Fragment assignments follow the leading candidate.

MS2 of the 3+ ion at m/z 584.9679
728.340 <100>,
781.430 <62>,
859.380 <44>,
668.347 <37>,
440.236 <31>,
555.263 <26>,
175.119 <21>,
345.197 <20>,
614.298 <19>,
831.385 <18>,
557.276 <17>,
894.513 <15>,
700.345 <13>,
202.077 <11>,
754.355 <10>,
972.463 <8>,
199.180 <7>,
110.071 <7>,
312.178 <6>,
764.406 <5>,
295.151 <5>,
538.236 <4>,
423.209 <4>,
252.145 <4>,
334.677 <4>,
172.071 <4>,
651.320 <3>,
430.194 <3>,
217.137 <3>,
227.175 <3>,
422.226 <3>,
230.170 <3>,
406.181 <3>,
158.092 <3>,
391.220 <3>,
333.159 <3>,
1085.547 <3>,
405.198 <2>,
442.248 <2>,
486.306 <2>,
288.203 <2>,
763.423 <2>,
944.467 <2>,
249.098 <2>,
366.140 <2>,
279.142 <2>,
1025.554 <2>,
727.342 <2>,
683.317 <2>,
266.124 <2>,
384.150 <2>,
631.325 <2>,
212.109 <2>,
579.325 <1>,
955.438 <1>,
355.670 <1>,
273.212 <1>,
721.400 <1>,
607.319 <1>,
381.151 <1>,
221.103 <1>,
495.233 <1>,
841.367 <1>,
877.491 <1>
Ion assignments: 175.12 = y1 | 312.18 = y2 | 440.24 = y3 | 555.26 = y4 | 668.35 = y5 | 334.68 = y5++ | 781.43 = y6 | 391.22 = y6++ | 894.51 = y7 | 1025.55 = y8 | 345.20 = b1 | 442.25 = b2 | 557.28 = b3 | 614.30 = b4 | 728.34 = b5 | 859.38 = b6 | 972.46 = b7 | 1085.55 = b8 | 158.09 = y1-NH3 | 295.15 = y2-NH3 | 422.23 = y3-H2O | 423.21 = y3-NH3 | 212.11 = y3-NH3++ | 538.24 = y4-NH3 | 651.32 = y5-NH3 | 763.42 = y6-H2O | 764.41 = y6-NH3 | 877.49 = y7-NH3 | 841.37 = b6-H2O | 955.44 = b7-NH3 | 700.35 = a5 | 831.39 = a6 | 944.47 = a7 | 172.07 = int(GN) | 199.18 = int(IL-CO) | 227.18 = int(IL) | 266.12 = int(QH) | 381.15 = int(DQH) | 384.15 = int(PDGN) | 110.07 = immonium H | 230.17 = cleaved tag
Best hit: (+229.16)-DPDGNMILIDQHR (prob. 99%)
PTMs: a TMT 6/10/11-plex tag on the N-terminus; Theoretical neutral mass: 1751.8828 Da; Precursor error: -0.5 ppm; Backbone bonds with an ion: 12 of 12; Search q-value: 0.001; Observed mass: 1751.882 Da

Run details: The analysed material came from Chryseobacterium sp. P567. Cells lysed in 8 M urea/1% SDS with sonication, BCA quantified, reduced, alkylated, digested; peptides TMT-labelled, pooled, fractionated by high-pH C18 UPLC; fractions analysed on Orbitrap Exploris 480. The sample: strain: WX1; material: cells; time: 24 h; medium: doxycycline degradation medium. For digestion, trypsin was used. Instrument: Orbitrap Exploris 480; fragmentation: HCD.